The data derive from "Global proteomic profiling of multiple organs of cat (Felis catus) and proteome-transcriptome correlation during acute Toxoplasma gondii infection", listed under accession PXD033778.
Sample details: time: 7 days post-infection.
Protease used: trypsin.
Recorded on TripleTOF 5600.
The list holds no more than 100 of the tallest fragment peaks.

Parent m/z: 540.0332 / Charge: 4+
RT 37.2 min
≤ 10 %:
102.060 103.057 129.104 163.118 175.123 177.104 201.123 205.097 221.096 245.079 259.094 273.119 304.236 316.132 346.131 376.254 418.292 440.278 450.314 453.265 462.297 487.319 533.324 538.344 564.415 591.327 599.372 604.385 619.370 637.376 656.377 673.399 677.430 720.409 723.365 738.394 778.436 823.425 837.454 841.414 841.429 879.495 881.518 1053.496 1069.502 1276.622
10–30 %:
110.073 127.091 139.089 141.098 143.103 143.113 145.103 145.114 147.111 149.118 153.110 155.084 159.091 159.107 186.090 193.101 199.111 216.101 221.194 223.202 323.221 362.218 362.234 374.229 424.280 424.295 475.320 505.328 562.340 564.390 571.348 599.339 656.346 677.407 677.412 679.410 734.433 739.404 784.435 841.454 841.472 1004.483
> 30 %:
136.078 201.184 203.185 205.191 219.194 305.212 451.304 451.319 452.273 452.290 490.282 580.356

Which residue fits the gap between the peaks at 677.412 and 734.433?
The gap comes to 57.021. The residue that fits is glycine (G), residue mass 57.021.

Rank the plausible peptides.
(itraq8)-FFGQGYSQGFGPEK(itraq8), probability 0.99

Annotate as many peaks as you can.
- 451.319: y(1)
- 452.273: b(1)
- 136.078: imm Y
- 305.212: tag ion
- 580.356: y(2)
- 599.339: b(2)
- 424.280: a(1)
- 784.435: b(4)
- 562.340: y(2)-H2O
- 734.433: y(4)
- 677.412: y(3)
- 841.454: b(5)
- 571.348: a(2)
- 656.377: b(3)
- 1276.622: b(9)
- 823.425: b(5)-H2O
- 881.518: y(5)
- 273.119: int. SQG